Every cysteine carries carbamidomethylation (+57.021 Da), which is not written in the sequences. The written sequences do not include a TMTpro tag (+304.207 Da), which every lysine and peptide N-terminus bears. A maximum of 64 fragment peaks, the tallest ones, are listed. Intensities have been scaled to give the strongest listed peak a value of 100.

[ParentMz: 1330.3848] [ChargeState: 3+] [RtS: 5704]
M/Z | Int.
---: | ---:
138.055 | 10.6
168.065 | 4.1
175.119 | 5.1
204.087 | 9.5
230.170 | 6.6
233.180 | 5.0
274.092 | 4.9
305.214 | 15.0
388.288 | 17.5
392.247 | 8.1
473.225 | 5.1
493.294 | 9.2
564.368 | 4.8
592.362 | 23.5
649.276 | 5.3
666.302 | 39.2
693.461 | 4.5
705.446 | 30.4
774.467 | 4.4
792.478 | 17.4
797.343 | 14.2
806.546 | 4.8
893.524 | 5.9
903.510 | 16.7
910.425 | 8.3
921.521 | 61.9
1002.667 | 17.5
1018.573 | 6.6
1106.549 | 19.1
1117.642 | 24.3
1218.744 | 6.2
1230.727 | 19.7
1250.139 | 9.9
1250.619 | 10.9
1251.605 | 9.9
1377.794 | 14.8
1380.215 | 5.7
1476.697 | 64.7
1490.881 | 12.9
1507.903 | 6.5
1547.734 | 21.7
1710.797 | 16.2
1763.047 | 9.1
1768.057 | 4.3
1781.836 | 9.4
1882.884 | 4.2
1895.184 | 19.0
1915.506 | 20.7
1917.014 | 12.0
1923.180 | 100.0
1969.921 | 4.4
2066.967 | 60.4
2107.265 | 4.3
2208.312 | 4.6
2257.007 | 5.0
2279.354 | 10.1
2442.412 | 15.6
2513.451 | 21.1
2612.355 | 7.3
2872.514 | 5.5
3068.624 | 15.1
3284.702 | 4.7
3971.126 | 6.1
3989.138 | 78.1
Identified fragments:
y1 175.12
y5 666.30
y6 797.34
y7 910.43
y9 1106.55
y13 1476.70
y14 1547.73
y15 1710.80
y16 1781.84
y17 1882.88
y18 1969.92
y19 2066.97
y20++ 1250.14
y21 2612.36
y22++ 1380.22
y23 2872.51
y25 3068.62
y27 3284.70
b1 392.25
b2 493.29
b3 592.36
b4 705.45
b5 792.48
b6 921.52
b7 1018.57
b8 1117.64
b9 1230.73
b10 1377.79
b11 1490.88
b12 1923.18
b14 2107.27
b15 2208.31
b16 2279.35
b17 2442.41
b18 2513.45
y5-NH3 649.28
b5-H2O 774.47
b6-H2O 903.51
a3 564.37
a6 893.52
a12 1895.18
prec 3989.14
int(FLK) 693.46
int(LFLK) 806.55
int(PVLFLK) 1002.67
tag ion 305.21
ID: STVLSEPVLFLKPSTAYAPEGSPVLMPAYCR, very strong
PTMs: only the fixed ones
Formula: C170[13C]14H292N38[15N]4O51S2
Precursor error: -0.3 ppm
Explained intensity: 85%
Bond coverage: 23 of 30
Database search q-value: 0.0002
Protein match: Oxaloacetate tautomerase FAHD1, mitochondrial (Fahd1, Q6AYQ8)
Protein's organism: Rattus norvegicus
Neutral mass: 3988.133 Da

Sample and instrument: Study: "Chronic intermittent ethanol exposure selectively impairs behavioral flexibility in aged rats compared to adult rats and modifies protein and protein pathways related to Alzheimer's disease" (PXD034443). Origin (species): Rattus norvegicus. Experimental condition: material: hippocampus; time: young adult (8 weeks old at start); tmt mix: ethanol gavage and water gavage rats; fraction: 16. Digestion was done with trypsin. Mass spectrometer: Q Exactive HF.